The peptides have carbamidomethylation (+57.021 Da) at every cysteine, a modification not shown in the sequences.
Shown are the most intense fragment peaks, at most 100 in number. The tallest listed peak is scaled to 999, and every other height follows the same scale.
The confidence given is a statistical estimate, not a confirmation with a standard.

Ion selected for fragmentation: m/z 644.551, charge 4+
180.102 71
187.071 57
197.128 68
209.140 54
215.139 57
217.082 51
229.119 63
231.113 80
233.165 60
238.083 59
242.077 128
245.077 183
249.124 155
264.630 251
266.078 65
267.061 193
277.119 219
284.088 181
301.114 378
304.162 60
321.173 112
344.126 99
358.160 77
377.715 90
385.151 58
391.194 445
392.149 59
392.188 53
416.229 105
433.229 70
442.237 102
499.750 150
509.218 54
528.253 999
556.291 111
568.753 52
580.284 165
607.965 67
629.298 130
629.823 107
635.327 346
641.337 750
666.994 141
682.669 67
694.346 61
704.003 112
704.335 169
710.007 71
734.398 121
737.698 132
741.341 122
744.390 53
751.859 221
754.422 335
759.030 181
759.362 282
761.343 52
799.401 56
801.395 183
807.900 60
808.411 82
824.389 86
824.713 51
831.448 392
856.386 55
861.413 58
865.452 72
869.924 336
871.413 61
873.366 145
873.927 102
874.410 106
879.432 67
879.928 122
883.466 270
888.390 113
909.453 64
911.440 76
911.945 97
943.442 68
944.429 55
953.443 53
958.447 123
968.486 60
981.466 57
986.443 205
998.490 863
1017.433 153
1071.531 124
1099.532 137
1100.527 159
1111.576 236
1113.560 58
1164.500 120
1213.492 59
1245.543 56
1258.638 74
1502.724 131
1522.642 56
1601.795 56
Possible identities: {"NGEFELM(ox)HVDEFIDELLHSER": "firm"}
Chemical formula: C112H167N29O39S
Calculated monoisotopic mass: 2574.1697 Da
Intensity explained: 62%
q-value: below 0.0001
Source protein: Pre-mRNA-splicing factor 38A (PRPF38A, Q8NAV1)
Position in protein: 136-156
Peak identities: 187.071: internal GE, 217.082: internal SE, 229.119: internal ID, 245.077: internal DE, 249.124: internal EF-CO, 264.630: y4²⁺, 277.119: internal EF, 284.088: b3-NH3, 301.114: b3, 304.162: y2, 321.173: y5²⁺, 358.160: internal IDE, 377.715: y6²⁺, 391.194: y3, 392.149: internal DEF, 433.229: y7-H2O²⁺, 442.237: y7²⁺, 499.750: y8²⁺, 528.253: y4, 556.291: y9²⁺, 580.284: y14³⁺, 629.298: y15³⁺, 629.823: y10²⁺, 641.337: y5, 666.994: y16³⁺, 694.346: y11²⁺, 710.007: y17³⁺, 751.859: y12²⁺, 754.422: y6, 759.030: y18³⁺, 759.362: y18³⁺ 13C, 801.395: y13²⁺, 861.413: y14-NH3²⁺, 865.452: y7-H2O, 869.924: y14²⁺, 883.466: y7, 911.440: y15-CH4SO²⁺, 911.945: y15-CH4SO²⁺ 13C, 943.442: y15²⁺, 981.466: y8-NH3, 998.490: y8, 1111.576: y9, 1258.638: y10, 1502.724: y12, 1601.795: y13

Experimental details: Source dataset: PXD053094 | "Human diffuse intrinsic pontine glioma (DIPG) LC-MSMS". Origin (species): Homo sapiens. Recorded for this sample: material: anti-Flag immunoprecipitate from whole-cell lysate; extract: Flag affinity pull-down, SDS-PAGE gel bands. Digestion enzyme: trypsin. The fragmentation method was HCD, and the measurements were made on Q Exactive HF.